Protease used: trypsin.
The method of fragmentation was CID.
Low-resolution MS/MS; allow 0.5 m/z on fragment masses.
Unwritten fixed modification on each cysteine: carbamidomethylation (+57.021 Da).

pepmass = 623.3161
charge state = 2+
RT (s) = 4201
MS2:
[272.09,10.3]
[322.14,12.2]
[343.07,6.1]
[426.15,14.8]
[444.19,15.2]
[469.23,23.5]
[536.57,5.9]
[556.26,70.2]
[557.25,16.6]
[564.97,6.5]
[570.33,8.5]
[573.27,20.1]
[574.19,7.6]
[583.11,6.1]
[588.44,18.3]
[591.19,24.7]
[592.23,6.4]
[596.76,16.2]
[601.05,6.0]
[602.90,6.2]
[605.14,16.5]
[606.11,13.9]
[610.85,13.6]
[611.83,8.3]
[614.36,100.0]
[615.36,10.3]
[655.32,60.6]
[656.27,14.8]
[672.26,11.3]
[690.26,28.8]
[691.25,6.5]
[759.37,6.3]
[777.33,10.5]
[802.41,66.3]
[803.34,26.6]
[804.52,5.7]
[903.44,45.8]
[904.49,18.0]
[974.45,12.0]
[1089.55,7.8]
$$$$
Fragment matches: 322.14 (y2 +FR), 469.23 (y3 +F), 556.26 (y4 +S), 655.32 (y5 +V), 802.41 (y6 +F), 903.44 (y7 +T), 974.45 (y8 +A), 1089.55 (y9 +D), 272.09 (b3 +VGD), 343.07 (b4 +A), 444.19 (b5 +T), 591.19 (b6 +F), 690.26 (b7 +V), 777.33 (b8 +S), 564.97 (y10-H2O++), 426.15 (b5-H2O), 573.27 (b6-H2O), 672.26 (b7-H2O), 759.37 (b8-H2O), 614.36 (prec-H2O++), 557.25 (y4 isotope), 574.19 (b6-H2O isotope), 592.23 (b6 isotope), 656.27 (y5 isotope), 691.25 (b7 isotope), 803.34 (y6 isotope), 904.49 (y7 isotope)
Best candidate: VGDATFVSFFR - 0.99
PTMs: none
Molecular formula: C59H84N14O16
Precursor error: -1.1 ppm
Bonds covered: 8 of 10
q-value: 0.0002
Neutral mass: 1244.618 Da